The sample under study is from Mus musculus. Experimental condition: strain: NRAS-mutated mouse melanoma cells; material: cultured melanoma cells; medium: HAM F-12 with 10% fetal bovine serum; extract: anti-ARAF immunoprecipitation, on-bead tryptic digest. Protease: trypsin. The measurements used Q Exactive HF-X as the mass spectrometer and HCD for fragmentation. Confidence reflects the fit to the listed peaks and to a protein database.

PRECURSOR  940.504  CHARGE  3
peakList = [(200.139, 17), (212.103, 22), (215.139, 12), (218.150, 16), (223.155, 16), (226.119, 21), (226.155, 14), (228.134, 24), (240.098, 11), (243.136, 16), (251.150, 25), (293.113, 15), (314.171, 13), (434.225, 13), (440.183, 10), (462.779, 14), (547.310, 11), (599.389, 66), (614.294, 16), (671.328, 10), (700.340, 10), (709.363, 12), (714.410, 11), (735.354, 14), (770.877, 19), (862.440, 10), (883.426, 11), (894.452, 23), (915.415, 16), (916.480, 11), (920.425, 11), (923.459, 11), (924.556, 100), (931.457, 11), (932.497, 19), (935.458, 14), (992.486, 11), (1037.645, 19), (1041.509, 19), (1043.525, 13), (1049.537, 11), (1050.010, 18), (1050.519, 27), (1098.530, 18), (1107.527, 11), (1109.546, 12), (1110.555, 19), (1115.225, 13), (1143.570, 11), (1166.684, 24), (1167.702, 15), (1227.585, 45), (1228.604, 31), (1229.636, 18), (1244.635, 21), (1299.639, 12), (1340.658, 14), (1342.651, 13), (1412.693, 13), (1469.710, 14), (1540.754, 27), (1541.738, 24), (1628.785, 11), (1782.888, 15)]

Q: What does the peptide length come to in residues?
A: 24 residues.

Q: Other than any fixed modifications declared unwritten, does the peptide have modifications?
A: Negative.

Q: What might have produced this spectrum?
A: IREYFGQFGEIEAIELPIDPKLNK
Assignment confidence: secure, 99%

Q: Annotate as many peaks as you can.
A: internal LN-CO 200.139, internal EI-CO 215.139, internal PK 226.155, internal LN 228.134, internal EI 243.136, internal EY 293.113, internal IEA 314.171, internal EYF 440.183, y8^2 462.779, y5 599.389, b10^2 614.294, b5 709.363, y6 714.410, b12^2 735.354, b13^2 770.877, b15-NH3^2 883.426, b7 894.452, y8 924.556, y9 1037.645, b8 1041.509, b9 1098.530, y10 1166.684, b10 1227.585, b11 1340.658, b12 1469.710, b13 1540.754, b15 1782.888

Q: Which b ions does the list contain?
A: b5, b7, b8, b9, b10, b11, b12, b13 and b15.

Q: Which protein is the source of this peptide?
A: Heterogeneous nuclear ribonucleoprotein A/B (Hnrnpab, Q99020), residues 175 to 198.

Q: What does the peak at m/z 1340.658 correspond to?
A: The signal at m/z 1340.658 corresponds to b11, namely the first 11 residues (IREYFGQFGEI), charge 1+.